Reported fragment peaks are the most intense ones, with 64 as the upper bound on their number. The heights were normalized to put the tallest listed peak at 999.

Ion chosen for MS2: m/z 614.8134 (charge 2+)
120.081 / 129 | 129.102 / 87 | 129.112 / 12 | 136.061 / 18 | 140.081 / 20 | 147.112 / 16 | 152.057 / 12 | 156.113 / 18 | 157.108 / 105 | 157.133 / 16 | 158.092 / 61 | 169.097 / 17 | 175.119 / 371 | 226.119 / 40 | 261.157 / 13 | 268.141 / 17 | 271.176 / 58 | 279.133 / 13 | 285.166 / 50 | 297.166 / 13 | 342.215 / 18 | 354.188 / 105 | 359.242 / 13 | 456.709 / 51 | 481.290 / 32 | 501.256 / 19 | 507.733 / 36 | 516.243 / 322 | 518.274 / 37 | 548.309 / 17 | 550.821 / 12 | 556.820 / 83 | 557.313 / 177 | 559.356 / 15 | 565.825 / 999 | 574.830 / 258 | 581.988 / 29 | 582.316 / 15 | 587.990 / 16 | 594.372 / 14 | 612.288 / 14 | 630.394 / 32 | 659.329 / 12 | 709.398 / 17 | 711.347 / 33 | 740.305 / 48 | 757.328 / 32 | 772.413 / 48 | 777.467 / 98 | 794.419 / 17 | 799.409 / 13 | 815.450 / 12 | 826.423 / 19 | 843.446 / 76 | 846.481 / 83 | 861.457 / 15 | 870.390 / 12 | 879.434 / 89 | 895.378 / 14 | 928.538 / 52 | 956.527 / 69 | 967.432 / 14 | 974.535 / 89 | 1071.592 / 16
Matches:
1) RQS(ph)FASLALR: confident
Molecular formula: C50H86N17O17P
Theoretical neutral mass: 1227.6125 Da
Precursor mass error: -0.2 ppm
Bonds covered: 6 of 9
Organism: Mus musculus
Order not shown by the fragments: R1-Q2, S6-L7, A8-L9
Identified fragments: 120.081 immonium F | 129.112 a1 | 157.108 y1-H2O | 158.092 y1-NH3 | 175.119 y1 | 268.141 b2-NH3 | 271.176 y2-NH3 | 285.166 b2 | 342.215 y3-NH3 | 354.188 b3-H3PO4 | 359.242 y3 | 501.256 b4-H3PO4 | 559.356 y5 | 565.825 precursor-H3PO4++ | 630.394 y6 | 659.329 b6-H3PO4 | 772.413 b7-H3PO4 | 777.467 y7 | 843.446 b8-H3PO4 | 846.481 y8-H3PO4 | 870.390 b7 | 956.527 b9-H3PO4 | 974.535 y9-H3PO4

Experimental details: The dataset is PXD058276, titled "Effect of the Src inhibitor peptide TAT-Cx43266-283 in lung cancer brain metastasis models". Sampled organism(s): Mus musculus. The sample: extract: phosphopeptides (titanium dioxide enrichment). The digestion used trypsin. The data come from Q Exactive.